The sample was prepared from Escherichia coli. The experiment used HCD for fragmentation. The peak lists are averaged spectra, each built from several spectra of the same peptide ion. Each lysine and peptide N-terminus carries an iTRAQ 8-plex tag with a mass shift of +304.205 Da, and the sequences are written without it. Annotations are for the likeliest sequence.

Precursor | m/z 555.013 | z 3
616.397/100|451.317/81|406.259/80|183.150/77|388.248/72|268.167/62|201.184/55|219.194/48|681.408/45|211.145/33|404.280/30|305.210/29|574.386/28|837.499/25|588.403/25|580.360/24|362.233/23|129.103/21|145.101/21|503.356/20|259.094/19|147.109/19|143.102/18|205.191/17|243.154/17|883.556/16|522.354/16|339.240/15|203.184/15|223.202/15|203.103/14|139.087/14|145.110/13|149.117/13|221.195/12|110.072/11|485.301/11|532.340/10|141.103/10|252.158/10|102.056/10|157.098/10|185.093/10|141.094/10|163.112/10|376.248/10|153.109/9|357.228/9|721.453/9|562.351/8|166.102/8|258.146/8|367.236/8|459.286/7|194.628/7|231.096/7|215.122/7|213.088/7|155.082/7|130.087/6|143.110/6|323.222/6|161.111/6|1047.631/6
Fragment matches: 451.317 -> y1 +K; 580.360 -> y2 +E; 681.408 -> y3 +T; 837.499 -> y5 +GV; 1047.631 -> y7 +PL; 406.259 -> b1 +T; 616.397 -> b3 +PI; 883.556 -> b6 +PLG; 562.351 -> y2-H2O; 485.301 -> b2-H2O; 588.403 -> a3; 258.146 -> internal GVT; 268.167 -> internal PLG; 367.236 -> internal PLGV; 102.056 -> imm(E); 305.210 -> tag ion
Possible sequences: {"TPIPLGVTEK": 0.99}
PTMs: only the fixed ones; Monoisotopic mass: 1662.0177 Da; Share of listed intensity explained: 39%; Bonds covered: 7 of 9; Protein: Der GTPase-activating protein YihI (yihI, P0A8H6); Location: 70-79; Taxon: Escherichia coli